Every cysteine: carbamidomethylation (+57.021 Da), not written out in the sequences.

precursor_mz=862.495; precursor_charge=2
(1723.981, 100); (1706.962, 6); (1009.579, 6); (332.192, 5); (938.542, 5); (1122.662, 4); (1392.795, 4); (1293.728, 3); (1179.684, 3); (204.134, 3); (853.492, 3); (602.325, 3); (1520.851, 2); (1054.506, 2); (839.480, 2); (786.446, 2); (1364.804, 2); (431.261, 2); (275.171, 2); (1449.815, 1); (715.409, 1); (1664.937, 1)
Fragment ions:
204.13	y2 +GK
275.17	y3 +A
332.19	y4 +G
431.26	y5 +V
602.33	y7 +GN
715.41	y8 +L
786.45	y9 +A
839.48	b8
938.54	b9 +V
1009.58	b10 +A
1122.66	b11 +L
1179.68	b12 +G
1293.73	b13 +N
1392.80	b14 +V
1449.82	b15 +G
1520.85	b16 +A
1364.80	a14
853.49	p-H2O 2+
1723.98	p
Plausible peptides: {"RPATSLNVVALGNVGAGK": "99%"}
PTMs: none | Molecular formula: C74H130N24O23 | Monoisotopic mass: 1722.9741 Da | Explained intensity: 94% | Cleavages seen: 9 of 17 | Neutral mass: 1722.975 Da | Residues whose order the peaks leave open: R1-V8, G17-K18

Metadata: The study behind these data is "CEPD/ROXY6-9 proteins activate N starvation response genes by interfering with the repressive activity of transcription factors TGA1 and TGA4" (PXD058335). The sample derives from Arabidopsis thaliana. Sample details: strain: Col-0; material: root; treatment: biotin 150 µM, 1 h; extract: streptavidin pull-down of biotinylated proteins. The protein sample was treated with trypsin for digestion. These spectra were measured on Q Exactive HF. Fragments with a clear isotope pattern were recalculated as singly charged ions.